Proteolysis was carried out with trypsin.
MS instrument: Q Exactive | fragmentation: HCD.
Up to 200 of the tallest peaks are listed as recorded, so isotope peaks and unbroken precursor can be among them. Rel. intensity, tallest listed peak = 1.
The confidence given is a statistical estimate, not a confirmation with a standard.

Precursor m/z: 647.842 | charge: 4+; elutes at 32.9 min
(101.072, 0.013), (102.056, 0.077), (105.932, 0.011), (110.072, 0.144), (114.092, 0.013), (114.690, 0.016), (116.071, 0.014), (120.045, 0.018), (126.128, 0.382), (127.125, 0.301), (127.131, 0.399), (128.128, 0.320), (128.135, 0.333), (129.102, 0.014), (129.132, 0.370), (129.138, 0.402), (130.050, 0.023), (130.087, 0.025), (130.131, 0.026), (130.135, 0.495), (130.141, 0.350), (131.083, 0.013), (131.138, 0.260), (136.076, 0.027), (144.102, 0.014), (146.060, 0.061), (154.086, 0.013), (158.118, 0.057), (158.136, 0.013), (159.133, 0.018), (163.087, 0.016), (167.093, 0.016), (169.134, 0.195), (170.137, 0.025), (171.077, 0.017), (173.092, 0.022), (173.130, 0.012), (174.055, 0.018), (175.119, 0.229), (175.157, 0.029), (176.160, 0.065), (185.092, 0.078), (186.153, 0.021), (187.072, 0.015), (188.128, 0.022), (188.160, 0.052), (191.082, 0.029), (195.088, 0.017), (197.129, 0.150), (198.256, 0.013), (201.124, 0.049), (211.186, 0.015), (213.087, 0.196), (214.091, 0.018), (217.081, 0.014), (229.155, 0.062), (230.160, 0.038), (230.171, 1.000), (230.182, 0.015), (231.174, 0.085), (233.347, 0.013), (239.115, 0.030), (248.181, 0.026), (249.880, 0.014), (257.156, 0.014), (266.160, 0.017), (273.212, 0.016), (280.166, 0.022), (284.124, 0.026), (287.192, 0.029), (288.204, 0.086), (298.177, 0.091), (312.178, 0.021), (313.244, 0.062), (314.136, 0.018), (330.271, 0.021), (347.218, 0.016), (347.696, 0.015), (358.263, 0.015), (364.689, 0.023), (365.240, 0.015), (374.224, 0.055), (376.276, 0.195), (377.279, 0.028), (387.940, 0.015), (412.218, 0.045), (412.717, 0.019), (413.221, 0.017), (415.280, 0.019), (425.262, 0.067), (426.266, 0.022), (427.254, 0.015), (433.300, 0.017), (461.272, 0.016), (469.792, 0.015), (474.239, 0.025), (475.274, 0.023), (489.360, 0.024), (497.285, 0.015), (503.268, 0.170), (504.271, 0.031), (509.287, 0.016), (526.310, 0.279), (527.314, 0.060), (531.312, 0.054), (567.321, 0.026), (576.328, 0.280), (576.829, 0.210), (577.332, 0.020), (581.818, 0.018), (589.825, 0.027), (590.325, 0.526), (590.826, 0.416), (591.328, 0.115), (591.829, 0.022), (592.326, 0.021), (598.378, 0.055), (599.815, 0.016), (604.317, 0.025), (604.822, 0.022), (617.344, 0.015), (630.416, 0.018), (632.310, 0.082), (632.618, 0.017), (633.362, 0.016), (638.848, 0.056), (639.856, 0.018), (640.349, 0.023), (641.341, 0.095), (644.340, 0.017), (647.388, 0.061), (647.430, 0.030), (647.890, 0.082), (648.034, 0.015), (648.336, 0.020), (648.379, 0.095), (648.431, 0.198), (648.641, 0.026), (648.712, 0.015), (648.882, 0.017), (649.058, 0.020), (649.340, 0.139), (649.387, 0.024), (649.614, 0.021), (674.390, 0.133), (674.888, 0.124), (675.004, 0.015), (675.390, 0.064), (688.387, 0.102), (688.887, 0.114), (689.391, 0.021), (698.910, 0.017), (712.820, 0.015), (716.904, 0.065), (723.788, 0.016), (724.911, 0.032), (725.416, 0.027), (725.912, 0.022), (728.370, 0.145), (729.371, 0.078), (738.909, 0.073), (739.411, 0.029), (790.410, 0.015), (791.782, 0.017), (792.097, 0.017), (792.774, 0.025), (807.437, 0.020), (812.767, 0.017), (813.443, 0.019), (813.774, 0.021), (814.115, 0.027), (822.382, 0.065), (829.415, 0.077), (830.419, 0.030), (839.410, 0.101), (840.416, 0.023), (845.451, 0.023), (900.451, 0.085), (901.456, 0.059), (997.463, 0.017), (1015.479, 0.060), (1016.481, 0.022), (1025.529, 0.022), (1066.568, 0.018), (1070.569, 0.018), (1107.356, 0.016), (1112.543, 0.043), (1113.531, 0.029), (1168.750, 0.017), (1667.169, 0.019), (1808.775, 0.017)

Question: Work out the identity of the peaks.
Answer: 175.119 [y1], 288.204 [y2], 425.262 [y3], 526.310 [y4], 641.341 [y5], 728.370 [y6], 364.689 [y6 2+], 829.415 [y7], 900.451 [y8], 1015.479 [y9], 1112.543 [y10], 287.192 [b1], 374.224 [b2], 503.268 [b3], 632.310 [b4], 822.382 [b5], 590.325 [b6 2+], 638.848 [b7 2+], 688.387 [b8 2+], 738.909 [b9 2+], 509.287 [y4-NH3], 997.463 [y9-H2O], 475.274 [a3], 604.317 [a4], 280.166 [PVT-H2O internal], 284.124 [PDA internal], 298.177 [PVT internal], 314.136 [TPD internal], 102.056 [Imm-E], 110.072 [Imm-H], 230.171 [cleaved tag], 126.128 [reporter ion], 127.125 [reporter ion], 127.131 [reporter ion], 128.128 [reporter ion], 128.135 [reporter ion], 129.132 [reporter ion], 129.138 [reporter ion], 130.131 [reporter ion], 130.135 [reporter ion], 130.141 [reporter ion], 131.138 [reporter ion], 231.174 [cleaved tag 13C], 426.266 [y3 13C], 504.271 [b3 13C], 527.314 [y4 13C], 590.826 [b6 2+ 13C], 591.328 [b6 2+ 13C2], 591.829 [b6 2+ 13C3], 688.887 [b8 2+ 13C], 689.391 [b8 2+ 13C2], 729.371 [y6 13C], 739.411 [b9 2+ 13C], 830.419 [y7 13C], 901.456 [y8 13C], 1016.481 [y9 13C]

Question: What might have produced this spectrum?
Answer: (tmt)-GSEEW(kyn)K(tmt)PVTPDATSDTHLR
Probability: 90%

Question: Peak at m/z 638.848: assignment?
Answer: m/z 638.848: b7 2+, the first 7 residues (GSEEWKP), charge 2+.

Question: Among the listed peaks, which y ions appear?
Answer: y1, y2, y3, y4, y5, y6, y7, y8, y9 and y10.